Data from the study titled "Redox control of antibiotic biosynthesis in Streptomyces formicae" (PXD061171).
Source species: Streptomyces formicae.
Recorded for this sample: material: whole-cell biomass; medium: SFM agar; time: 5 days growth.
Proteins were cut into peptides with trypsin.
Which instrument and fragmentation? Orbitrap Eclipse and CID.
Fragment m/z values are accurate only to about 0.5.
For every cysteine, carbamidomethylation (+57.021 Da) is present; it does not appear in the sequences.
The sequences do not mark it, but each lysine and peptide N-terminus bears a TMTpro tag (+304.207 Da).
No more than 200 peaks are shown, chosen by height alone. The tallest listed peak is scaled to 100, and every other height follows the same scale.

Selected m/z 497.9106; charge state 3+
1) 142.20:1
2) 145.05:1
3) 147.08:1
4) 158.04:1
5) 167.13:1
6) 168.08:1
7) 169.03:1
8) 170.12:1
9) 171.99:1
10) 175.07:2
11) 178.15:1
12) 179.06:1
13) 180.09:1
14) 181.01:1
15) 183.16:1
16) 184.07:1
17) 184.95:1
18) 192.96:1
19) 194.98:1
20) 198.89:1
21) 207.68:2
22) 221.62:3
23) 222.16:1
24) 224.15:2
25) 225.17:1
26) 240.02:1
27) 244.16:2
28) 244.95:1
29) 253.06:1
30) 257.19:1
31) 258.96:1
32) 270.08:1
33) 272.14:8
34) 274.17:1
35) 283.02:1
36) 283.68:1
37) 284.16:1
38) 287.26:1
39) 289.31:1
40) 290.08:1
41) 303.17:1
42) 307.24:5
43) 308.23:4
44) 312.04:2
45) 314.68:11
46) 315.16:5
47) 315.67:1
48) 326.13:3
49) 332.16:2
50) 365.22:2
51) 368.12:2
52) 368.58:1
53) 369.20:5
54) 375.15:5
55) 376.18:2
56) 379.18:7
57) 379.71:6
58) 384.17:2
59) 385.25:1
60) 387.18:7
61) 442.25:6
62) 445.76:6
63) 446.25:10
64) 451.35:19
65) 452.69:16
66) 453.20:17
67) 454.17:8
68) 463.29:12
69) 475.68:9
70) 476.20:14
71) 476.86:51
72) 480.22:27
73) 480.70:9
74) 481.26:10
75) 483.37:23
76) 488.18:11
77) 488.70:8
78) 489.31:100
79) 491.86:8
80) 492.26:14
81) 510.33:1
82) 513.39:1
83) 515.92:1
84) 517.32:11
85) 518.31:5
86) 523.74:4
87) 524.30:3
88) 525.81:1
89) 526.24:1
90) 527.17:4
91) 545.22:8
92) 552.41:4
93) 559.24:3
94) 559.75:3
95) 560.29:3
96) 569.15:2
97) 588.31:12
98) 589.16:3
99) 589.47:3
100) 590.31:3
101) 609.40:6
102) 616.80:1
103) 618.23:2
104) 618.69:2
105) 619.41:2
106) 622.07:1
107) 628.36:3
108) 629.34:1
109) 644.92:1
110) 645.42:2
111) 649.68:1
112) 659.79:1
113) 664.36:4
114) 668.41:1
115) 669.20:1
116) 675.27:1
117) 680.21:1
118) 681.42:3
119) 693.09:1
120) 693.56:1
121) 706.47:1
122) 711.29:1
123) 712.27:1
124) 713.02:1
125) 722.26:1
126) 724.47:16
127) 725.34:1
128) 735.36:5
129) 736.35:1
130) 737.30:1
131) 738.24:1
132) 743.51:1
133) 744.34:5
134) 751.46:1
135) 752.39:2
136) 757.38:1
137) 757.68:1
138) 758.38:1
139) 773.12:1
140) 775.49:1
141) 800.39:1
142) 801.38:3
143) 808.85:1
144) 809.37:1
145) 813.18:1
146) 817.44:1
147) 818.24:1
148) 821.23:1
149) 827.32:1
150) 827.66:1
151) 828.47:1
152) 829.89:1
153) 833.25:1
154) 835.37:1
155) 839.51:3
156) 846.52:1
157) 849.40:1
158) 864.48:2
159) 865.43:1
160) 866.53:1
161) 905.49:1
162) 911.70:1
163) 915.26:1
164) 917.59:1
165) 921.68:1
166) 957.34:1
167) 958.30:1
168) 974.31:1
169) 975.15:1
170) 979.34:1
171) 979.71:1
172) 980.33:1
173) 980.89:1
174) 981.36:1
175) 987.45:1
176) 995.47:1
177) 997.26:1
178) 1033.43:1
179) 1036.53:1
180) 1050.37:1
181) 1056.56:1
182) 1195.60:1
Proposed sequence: HADEM[Oxidation]AAAAER
Assignment confidence: near certain
Calculated mass: 1490.7108 Da
Matched intensity: 20%
Bond coverage: 7 of 10
Protein: Uncharacterized protein (KY5_3950, A0A291QBM5)
Location: 280-290
Organism: Streptomyces formicae
Annotation:
- 221.62: b1^2
- 314.68: b3^2
- 375.15: y3
- 379.18: b4^2
- 442.25: b1
- 446.25: y4
- 453.20: b5^2
- 488.18: b6^2
- 492.26: precursor-H2O^3
- 517.32: y5
- 518.31: y5 13C
- 523.74: b7^2
- 559.24: b8^2
- 588.31: y6
- 589.16: y6 13C
- 628.36: b3
- 629.34: b3 13C
- 735.36: y7
- 736.35: y7 13C